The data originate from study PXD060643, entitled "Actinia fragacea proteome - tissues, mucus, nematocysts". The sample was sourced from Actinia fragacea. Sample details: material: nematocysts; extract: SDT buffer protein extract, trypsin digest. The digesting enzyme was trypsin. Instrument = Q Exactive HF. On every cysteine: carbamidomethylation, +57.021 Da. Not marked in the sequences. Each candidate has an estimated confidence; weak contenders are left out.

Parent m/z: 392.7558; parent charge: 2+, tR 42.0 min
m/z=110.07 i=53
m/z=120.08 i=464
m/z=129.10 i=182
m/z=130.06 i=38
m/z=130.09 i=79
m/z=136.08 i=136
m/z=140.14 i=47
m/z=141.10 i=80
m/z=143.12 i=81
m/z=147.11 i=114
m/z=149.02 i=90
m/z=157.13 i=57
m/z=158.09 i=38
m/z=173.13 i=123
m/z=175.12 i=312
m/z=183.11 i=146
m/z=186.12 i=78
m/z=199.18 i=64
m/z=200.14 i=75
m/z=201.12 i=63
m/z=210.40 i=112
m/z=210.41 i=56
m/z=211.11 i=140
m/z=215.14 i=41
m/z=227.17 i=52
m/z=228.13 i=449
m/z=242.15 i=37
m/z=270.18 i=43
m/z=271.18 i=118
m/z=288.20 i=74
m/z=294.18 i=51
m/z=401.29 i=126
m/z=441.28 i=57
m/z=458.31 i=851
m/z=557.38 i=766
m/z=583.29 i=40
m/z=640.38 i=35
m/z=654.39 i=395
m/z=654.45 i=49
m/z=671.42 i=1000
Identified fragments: 175.12: y1, 288.20: y2, 401.29: y3, 458.31: y4, 557.38: y5, 671.42: y6, 228.13: b2, 158.09: y1-NH3, 271.18: y2-NH3, 441.28: y4-NH3, 654.39: y6-NH3, 211.11: b2-NH3, 200.14: a2, 199.18: internal-LL-CO, 227.17: internal-LL, 270.18: internal-VGL
Putative peptide: INVGLLR
Match probability: 99%
Modifications: none; Chemical formula: C35H65N11O9; Theoretical neutral mass: 783.4967 Da; Intensity explained: 67%; Observed mass: 783.497 Da; Order not fixed by the main ion series: none